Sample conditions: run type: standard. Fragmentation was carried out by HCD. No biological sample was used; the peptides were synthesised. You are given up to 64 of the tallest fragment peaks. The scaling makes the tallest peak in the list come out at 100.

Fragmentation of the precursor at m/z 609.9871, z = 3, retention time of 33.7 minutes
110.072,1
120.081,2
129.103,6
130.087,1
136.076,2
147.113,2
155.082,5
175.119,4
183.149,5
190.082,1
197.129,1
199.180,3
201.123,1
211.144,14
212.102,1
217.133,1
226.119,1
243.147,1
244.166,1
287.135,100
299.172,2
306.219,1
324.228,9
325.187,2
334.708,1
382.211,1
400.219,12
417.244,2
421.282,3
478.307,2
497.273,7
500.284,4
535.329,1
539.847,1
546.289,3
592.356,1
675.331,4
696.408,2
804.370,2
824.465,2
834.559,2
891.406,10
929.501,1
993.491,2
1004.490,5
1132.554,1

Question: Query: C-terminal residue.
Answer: That is arginine (R).

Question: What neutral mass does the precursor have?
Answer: 1826.939 Da, calculated as (m/z − 1.00728) × 3.

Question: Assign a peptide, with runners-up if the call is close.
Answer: NKSIGPVQISEEEIER
Match confidence: 0.99
Alternative assignments: none found

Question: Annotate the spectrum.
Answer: {"y1": 175.12, "y3": 417.24, "y4": 546.29, "y5": 675.33, "y6": 804.37, "y7": 891.41, "y8": 1004.49, "y9": 1132.55, "b2": 243.15, "b5": 500.28, "b6(2+)": 299.17, "b7": 696.41, "b8": 824.47, "y2-17": 287.14, "y3-17": 400.22, "b2-17": 226.12, "internal GP": 155.08, "internal PV": 197.13, "internal SI": 201.12, "internal PVQ": 325.19, "internal GPVQ": 382.21}

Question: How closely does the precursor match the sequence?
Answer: The expected m/z is 609.9864, making the error +1.1 ppm.

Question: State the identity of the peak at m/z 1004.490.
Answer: That peak, m/z 1004.490, is y8: the last 8 residues (ISEEEIER), charge 1+.